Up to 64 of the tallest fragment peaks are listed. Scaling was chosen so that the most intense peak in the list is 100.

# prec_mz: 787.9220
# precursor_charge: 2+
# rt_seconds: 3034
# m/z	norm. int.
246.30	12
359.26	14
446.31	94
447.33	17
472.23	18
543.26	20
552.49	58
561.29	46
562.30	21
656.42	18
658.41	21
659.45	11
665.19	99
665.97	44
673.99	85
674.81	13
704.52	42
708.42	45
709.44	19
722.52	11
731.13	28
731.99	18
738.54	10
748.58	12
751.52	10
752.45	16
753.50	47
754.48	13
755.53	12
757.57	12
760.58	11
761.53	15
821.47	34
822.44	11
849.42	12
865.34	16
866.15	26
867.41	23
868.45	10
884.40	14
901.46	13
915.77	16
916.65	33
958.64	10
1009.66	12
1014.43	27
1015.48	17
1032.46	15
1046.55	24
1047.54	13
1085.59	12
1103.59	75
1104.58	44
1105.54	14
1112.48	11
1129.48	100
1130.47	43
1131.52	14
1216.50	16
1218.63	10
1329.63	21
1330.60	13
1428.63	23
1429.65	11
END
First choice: IDQDGPKLFDSLVK (confidence 0.99)
Modified residues: none
Elemental formula: C71H115N17O23
Calculated mass: 1573.8352 Da
Precursor error: -3.6 ppm
Share of listed intensity explained: 60%
Cleavages seen: 11 of 13
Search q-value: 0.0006
Organism: Pseudomonas putida
Observed mass: 1573.829 Da
Interpreted peaks: 359.26 -> y3; 446.31 -> y4; 561.29 -> y5; 708.42 -> y6; 821.47 -> y7; 1046.55 -> y9; 1103.59 -> y10; 552.49 -> y10++; 1218.63 -> y11; 673.99 -> y12++; 472.23 -> b4; 867.41 -> b8; 1014.43 -> b9; 1129.48 -> b10; 1216.50 -> b11; 1329.63 -> b12; 1428.63 -> b13; 1085.59 -> y10-H2O; 849.42 -> b8-H2O; 1112.48 -> b10-NH3; 543.26 -> y5-H2O or y10-H2O++; 447.33 -> y4 iso1; 562.30 -> y5 iso1; 709.44 -> y6 iso1; 822.44 -> y7 iso1; 868.45 -> b8 iso1; 1015.48 -> b9 iso1; 1047.54 -> y9 iso1; 1104.58 -> y10 iso1; 1130.47 -> b10 iso1; 1330.60 -> b12 iso1; 1429.65 -> b13 iso1

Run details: The sample was obtained from Pseudomonas putida KT2440. The sample: strain: KT2440; material: soluble cell lysate, Ni-Sepharose eluate; treatment: His6-PhaF bait pull-down; medium: M63 nitrogen-limited minimal medium with 15 mM sodium octanoate; time: 24 hours; extract: Ni-Sepharose affinity elution. The protease used was trypsin. The peptide ions were fragmented by CID; the mass spectrometer was LTQ Orbitrap Velos. Low-resolution MS/MS; allow 0.5 m/z on fragment masses.